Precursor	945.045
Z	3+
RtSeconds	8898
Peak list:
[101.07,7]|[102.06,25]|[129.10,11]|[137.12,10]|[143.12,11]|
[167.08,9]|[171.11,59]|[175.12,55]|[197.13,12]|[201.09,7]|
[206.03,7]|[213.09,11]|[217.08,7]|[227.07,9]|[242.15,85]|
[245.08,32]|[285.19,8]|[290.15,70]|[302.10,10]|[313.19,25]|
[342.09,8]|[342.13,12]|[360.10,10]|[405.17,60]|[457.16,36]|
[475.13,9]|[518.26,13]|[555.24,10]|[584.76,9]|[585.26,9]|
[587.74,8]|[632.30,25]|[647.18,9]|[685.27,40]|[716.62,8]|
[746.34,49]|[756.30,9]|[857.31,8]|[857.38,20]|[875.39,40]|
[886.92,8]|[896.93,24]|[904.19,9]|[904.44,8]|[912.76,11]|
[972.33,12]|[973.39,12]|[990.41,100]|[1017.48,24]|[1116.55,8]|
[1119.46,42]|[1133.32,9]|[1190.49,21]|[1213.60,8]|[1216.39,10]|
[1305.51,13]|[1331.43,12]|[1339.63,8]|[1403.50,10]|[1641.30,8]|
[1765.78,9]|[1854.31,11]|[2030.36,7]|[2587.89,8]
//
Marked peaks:
175.12,y1
290.15,y2
405.17,y3
518.26,y4
632.30,y5
746.34,y6
875.39,y7
990.41,y8
1119.46,y9
1190.49,y10
1305.51,y11
171.11,b2
242.15,b3
313.19,b4
857.38,y7-H2O
973.39,y8-NH3
1403.50,y12-NH3
143.12,a2
285.19,a4
201.09,internal AE
213.09,internal PD
217.08,internal DE-CO
227.07,internal DE-H2O
245.08,internal DE
302.10,internal DDA
342.09,internal DED-H2O
342.13,internal PDE
360.10,internal DED
457.16,internal PDED
475.13,internal DDED
685.27,internal PDEDLD
102.06,imm(E)
Possible identities:
1. VAAAPDEDLDGDDEDDAEDENNIDN[Deamidated]R, probability 99%
Modifications: deamidation on N25
Monoisotopic mass: 2832.0966 Da
Intensity explained: 75%
Backbone bonds with an ion: 14 of 25
Neutral mass: 2832.113 Da

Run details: The sample analysed here came from Homo sapiens. Sample details: strain: HCT116; material: cells; medium: SILAC RPMI 1640 with dialysed fetal bovine serum; extract: TiO2 phosphopeptide enrichment; method: triple SILAC, Q Exactive DDA Top10 phosphoproteome. The peptides result from digestion with trypsin. Precursors were fragmented using HCD.